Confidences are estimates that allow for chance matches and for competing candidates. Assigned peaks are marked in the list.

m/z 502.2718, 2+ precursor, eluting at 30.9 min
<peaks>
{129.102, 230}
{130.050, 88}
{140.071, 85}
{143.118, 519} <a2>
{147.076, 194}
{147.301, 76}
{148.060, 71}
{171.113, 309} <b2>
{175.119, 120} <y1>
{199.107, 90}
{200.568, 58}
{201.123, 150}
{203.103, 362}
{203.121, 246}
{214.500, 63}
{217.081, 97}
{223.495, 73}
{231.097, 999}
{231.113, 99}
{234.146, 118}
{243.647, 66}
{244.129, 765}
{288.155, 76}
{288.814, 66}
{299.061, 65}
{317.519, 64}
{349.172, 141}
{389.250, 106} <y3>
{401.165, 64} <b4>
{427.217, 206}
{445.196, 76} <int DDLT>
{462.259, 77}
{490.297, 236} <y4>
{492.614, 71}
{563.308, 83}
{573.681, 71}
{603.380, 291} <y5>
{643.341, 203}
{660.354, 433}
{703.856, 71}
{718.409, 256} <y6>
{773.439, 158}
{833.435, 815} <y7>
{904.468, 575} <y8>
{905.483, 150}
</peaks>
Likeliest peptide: VADDLTTIR (very strong)
Mods: none
Molecular formula: C42H74N12O16
Intensity explained: 36%
Bonds covered: 7 of 8
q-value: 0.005
Termini: one end was not made by the enzyme

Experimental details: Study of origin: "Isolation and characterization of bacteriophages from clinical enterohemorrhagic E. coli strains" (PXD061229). Sample details: organism: Escherichia phage; strain: phi419; material: CsCl-purified phage particles; shiga toxin gene: stx2a present. Digest: trypsin. The instrument in this experiment was Orbitrap Fusion Lumos; ions were fragmented by HCD.